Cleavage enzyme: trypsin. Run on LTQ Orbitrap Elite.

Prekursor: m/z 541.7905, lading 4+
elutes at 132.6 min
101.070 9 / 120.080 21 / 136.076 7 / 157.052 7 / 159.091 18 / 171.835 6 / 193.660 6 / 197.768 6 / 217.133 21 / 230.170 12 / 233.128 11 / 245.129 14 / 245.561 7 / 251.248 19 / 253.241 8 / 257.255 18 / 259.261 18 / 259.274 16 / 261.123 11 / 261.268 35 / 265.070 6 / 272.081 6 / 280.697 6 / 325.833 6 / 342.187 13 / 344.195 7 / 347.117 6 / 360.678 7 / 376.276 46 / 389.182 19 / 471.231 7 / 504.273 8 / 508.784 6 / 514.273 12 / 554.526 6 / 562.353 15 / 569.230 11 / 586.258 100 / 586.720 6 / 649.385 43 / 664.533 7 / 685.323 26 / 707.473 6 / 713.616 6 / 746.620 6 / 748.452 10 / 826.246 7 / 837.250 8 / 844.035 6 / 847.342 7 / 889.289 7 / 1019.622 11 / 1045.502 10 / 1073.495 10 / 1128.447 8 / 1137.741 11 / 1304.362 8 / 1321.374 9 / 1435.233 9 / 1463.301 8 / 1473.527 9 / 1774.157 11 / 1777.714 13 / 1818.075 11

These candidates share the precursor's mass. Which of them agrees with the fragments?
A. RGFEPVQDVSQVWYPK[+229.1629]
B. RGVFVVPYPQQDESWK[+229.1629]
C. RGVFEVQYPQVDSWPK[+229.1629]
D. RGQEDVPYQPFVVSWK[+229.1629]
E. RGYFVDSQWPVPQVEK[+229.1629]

D = RGQEDVPYQPFVVSWK[+229.1629]. b and y ions matched: 1 for A, 3 for B, 1 for C, 9 for D and 1 for E.

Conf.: firm, 99%
Assignments: 101.070: immonium Q; 120.080: immonium F; 136.076: immonium Y; 159.091: immonium W; 230.170: intact tag; 342.187: b3; 344.195: internal PFV; 376.276: y1; 389.182: internal PYQ; 471.231: b4; 562.353: y2; 569.230: b5-NH3; 586.258: b5; 649.385: y3; 685.323: b6; 748.452: y4; 1045.502: a9; 1073.495: b9